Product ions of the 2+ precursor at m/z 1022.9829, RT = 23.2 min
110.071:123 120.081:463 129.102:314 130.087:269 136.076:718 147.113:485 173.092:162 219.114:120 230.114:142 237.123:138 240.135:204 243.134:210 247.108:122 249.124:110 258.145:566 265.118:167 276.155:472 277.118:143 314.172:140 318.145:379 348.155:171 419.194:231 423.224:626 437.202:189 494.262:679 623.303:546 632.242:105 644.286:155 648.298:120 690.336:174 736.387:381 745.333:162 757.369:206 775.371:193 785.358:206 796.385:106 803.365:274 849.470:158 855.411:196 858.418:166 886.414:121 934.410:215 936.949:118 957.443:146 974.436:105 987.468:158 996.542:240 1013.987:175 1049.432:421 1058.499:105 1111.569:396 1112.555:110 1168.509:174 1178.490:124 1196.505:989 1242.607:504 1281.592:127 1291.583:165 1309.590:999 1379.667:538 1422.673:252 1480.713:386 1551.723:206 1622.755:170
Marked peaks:
110.071  Imm-H
120.081  Imm-F
129.102  y1-H2O
130.087  y1-NH3
136.076  Imm-Y
147.113  y1
173.092  b2
219.114  int(AF)
230.114  int(TQ)
237.123  int(TY-CO)
243.134  int(IE)
247.108  int(TY-H2O)
249.124  int(FE-CO)
258.145  y2-H2O
265.118  int(TY)
276.155  y2
277.118  int(FE)
314.172  int(IEA)
318.145  b3-H2O
348.155  int(EAF)
419.194  b4-H2O
423.224  y3
437.202  b4
494.262  y4
623.303  y5
648.298  b6-H2O
690.336  y11 2+
736.387  y6
775.371  a7
785.358  b7-H2O
796.385  y13-NH3 2+
803.365  b7
849.470  y7
855.411  y14 2+
934.410  b8
936.949  y15 2+
987.468  y16 2+
996.542  y8
1013.987  precursor-H2O 2+
1049.432  b9
1111.569  y9
1168.509  a10
1178.490  b10-H2O
1196.505  b10
1242.607  y10
1281.592  a11
1291.583  b11-H2O
1309.590  b11
1379.667  y11
1422.673  b12
1480.713  y12
1551.723  b13
1622.755  b14
Proposed peptides:
* ATYTQTHMDFIIEAFEK	almost certain
Calculated monoisotopic mass: 2043.9612 Da | Precursor mass error: -4.9 ppm | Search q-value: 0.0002 | Taxon: Vibrio cholerae | Residues whose order the peaks leave open: none

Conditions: Origin (species): Vibrio cholerae O1 biovar El Tor str. N16961. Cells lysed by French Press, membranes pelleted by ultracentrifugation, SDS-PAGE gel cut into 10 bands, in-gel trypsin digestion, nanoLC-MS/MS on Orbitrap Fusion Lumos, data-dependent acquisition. Recorded for this sample: strain: N16961; material: membrane fraction; fraction: gel band 10. Enzyme: trypsin. Instrument = Orbitrap Fusion Lumos.